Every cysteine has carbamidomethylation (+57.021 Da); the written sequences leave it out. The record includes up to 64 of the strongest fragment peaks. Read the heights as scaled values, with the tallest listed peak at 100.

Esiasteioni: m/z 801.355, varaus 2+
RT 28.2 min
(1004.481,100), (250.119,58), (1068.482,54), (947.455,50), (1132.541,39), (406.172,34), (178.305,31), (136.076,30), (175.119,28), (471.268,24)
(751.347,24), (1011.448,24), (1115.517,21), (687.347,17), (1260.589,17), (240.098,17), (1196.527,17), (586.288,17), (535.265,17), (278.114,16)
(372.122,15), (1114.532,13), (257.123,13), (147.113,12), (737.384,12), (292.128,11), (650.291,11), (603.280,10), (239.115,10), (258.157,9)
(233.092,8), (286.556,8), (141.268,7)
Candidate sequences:
* NYQQGPYTDNVM(+15.99)R | 99%
Formula: C67H100N20O24S
Share of listed intensity explained: 74%
Bonds covered: 8 of 12
Order not fixed by the main ion series: N1-Y2, P6-Y7, N10-M12
Identified fragments: Y immonium 136.076; y1 175.119; a2 250.119; internal QQ 257.123; y2-64 258.157; b2 278.114; internal YQ 292.128; b3 406.172; y4-64 471.268; y4 535.265; y5 650.291; y6-64 687.347; y6 751.347; y8-64 947.455; y9-64 1004.481; y8 1011.448; y9 1068.482; y10-64 1132.541; y10 1196.527

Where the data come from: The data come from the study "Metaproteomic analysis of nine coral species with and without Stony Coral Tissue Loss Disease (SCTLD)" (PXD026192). Metaproteomic survey of the coral holobiont in nine reef-building coral species sampled as apparently healthy colonies or colonies with Stony Coral Tissue Loss Disease (SCTLD), to find molecular traits of disease progression shared across species. The runs here cover six species. Sample conditions: organism: Meandrina meandrites; material: coral nubbin (tissue with skeleton). Proteolysis was carried out with trypsin. The data come from Orbitrap Fusion Lumos.